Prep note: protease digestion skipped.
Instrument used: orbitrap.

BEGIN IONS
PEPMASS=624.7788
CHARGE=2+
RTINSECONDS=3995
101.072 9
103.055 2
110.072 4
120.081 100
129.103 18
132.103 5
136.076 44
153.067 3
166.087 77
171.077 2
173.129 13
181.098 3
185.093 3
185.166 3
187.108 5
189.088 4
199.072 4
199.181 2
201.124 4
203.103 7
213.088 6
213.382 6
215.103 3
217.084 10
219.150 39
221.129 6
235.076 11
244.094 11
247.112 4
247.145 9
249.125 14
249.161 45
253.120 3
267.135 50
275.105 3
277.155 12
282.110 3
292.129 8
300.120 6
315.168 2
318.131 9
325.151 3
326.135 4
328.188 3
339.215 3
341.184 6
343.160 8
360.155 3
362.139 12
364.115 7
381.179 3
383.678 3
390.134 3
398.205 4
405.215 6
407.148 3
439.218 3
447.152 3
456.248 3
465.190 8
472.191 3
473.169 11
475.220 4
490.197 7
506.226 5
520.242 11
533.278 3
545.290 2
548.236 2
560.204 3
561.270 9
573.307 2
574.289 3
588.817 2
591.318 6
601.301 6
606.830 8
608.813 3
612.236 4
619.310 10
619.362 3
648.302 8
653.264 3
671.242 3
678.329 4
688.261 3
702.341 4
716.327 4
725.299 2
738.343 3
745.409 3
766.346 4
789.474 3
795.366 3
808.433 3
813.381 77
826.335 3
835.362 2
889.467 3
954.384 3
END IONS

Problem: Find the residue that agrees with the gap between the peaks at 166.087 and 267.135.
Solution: The step is 101.048; threonine (T) has residue mass 101.048 and matches it.

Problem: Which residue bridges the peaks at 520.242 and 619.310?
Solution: Gap 99.068: valine (V), residue mass 99.068.

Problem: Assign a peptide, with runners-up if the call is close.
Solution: {"LYQDVM[+15.9949]SETF": "99%"}

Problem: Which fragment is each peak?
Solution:
imm(Q) 101.072
imm(F) 120.081
imm(Y) 136.076
y1 166.087
int(DV-CO) 187.108
int(SE-CO) 189.088
int(SE-H2O) 199.072
int(DV) 215.103
int(SE) 217.084
int(M[+15.9949]S) 235.076
int(QD) 244.094
int(VM[+15.9949]) 247.112
y2-H2O 249.125
a2 249.161
y2 267.135
b2 277.155
int(YQ) 292.129
int(SET-H2O) 300.120
int(SET) 318.131
int(QDV) 343.160
int(DVM[+15.9949]) 362.139
int(M[+15.9949]SE) 364.115
b3 405.215
int(QDVM[+15.9949]) 490.197
int(YQDV) 506.226
b4 520.242
a5 591.318
b5-H2O 601.301
y5-H2O 612.236
b5 619.310
b6 766.346
y7-H2O 826.335
b7-H2O 835.362
y8-H2O 954.384

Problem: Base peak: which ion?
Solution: The identity of the m/z 120.081 peak is imm(F): the immonium ion of phenylalanine.